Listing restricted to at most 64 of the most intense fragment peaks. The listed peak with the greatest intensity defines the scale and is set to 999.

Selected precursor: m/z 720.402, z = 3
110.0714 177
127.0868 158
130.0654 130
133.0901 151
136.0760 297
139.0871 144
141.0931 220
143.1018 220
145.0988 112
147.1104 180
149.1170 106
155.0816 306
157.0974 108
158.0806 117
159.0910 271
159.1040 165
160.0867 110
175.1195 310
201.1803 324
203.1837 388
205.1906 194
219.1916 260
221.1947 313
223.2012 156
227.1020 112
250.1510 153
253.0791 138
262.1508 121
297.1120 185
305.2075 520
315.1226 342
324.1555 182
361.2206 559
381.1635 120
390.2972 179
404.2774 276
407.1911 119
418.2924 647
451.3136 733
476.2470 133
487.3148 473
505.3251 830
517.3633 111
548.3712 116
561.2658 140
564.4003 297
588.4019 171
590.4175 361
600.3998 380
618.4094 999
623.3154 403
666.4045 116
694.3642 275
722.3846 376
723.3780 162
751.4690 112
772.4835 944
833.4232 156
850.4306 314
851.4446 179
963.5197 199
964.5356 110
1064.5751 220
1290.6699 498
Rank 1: (itraq8)-ISIPGPPETLQVFDVSR
ID confidence: 0.99
Competing matches: none
Mods: an iTRAQ 8-plex tag on the N-terminus
Molecular formula: C91[13C]7H159N24[15N]O29
Calculated mass: 2158.1941 Da
Bonds covered: 14 of 16
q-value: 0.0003
Order taken from the database: P4-G5, P7-E8
Assignments: 127.09 = int(PG-28), 155.08 = int(PG), 175.12 = y1, 227.10 = int(PE), 262.15 = y2, 324.16 = int(PPE), 361.22 = y3, 390.30 = a1, 418.29 = b1, 476.25 = y4, 487.31 = b2-18, 505.33 = b2, 590.42 = a3, 600.40 = b3-18, 618.41 = b3, 623.32 = y5, 694.36 = y12^2, 722.38 = y6, 772.48 = b5, 833.42 = y7-17, 850.43 = y7, 963.52 = y8, 1064.58 = y9, 1290.67 = y11

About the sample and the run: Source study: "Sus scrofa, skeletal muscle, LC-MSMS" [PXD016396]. organism=Sus scrofa domesticus. Experimental condition: run type: fraction series; strain: Duroc x Landrace x Large White crossbred; material: longissimus dorsi skeletal muscle; multiplexed diets: control (1.31% lysine), lysine deficiency (0.83% lysine), lysine rescue, pooled reference; fraction: 8. Protein digestion was performed with trypsin. Instrument = Orbitrap Fusion; fragmentation = HCD.